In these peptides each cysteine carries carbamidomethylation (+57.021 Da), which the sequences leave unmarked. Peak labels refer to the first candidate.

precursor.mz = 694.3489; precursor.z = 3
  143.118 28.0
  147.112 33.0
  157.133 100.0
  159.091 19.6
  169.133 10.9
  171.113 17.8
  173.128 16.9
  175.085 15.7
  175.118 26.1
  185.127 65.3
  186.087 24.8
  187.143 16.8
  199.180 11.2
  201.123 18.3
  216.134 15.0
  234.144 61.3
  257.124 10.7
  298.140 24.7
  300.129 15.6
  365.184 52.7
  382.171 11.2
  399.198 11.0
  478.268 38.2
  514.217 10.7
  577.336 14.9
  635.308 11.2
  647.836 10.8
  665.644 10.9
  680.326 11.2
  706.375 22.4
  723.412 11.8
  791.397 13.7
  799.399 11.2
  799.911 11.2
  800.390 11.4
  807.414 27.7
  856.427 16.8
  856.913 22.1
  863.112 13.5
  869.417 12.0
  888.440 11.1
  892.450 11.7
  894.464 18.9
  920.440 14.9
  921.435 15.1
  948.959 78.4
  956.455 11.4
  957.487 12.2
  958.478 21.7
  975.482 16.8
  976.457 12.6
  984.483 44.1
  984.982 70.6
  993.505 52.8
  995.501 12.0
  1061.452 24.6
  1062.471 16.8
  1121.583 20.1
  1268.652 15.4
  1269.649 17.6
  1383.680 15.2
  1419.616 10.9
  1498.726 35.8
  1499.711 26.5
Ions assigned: y1 at 147.112, a2 at 157.133, imm W at 159.091, b2 at 185.127, internal AN at 186.087, y2-H2O at 216.134, y2 at 234.144, internal AGGA at 257.124, internal GGAN at 300.129, y3 at 365.184, y4 at 478.268, y5 at 577.336, b8-H2O at 680.326, y6 at 706.375, y13^2 at 799.399, y7 at 807.414, y14^2 at 856.427, y16^2 at 920.440, y17^2 at 948.959, y8-H2O at 975.482, y18^2 at 984.483, y18^2 13C at 984.982, y8 at 993.505, y9 at 1121.583, y10 at 1268.652, y10 13C at 1269.649, y11 at 1383.680, y12 at 1498.726
Possible peptides:
#1 IAGGANVDDFKWTEVLMSK (prob. 99%)
PTMs: none; Monoisotopic mass: 2080.0299 Da; Share of listed intensity explained: 62%; Backbone bonds with an ion: 17 of 18; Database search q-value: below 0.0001; Protein's organism: Bacillus atrophaeus; Order not shown by the fragments: G4-A5

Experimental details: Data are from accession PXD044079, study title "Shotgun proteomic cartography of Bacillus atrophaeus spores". Sample species: Bacillus atrophaeus ATCC 9372. Conditions of this sample: strain: ATCC 9372; material: spores; extract: SDS-PAGE single band, trypsin digest. Peptides were generated by digestion with trypsin. The instrument used was Q Exactive HF.